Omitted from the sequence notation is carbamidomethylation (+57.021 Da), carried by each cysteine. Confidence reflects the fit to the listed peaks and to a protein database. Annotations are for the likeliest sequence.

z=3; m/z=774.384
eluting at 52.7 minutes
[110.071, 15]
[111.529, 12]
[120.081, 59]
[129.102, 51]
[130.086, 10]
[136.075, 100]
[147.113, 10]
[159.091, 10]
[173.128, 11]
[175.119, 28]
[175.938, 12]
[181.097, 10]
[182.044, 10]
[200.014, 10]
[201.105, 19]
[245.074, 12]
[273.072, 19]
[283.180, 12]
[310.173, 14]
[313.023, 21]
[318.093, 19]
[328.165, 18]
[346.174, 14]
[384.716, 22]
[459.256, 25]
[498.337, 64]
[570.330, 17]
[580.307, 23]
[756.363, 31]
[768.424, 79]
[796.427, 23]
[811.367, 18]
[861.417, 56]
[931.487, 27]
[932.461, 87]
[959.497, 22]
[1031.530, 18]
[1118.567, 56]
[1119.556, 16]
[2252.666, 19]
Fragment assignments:
- immonium H, 110.071
- immonium F, 120.081
- immonium Y, 136.075
- y1, 175.119
- y4, 580.307
- y7, 861.417
- y8, 932.461
- y9, 1031.530
- y10, 1118.567
Possible peptides:
  QDKDDIIN(+0.98)IFSVASGHLYER 45%
  Q(+0.98)DKDDIINIFSVASGHLYER 40%
The doubt is over which residue is modified.

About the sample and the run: The sample derives from Homo sapiens. The proteins had been digested by trypsin. Fragmentation used: HCD.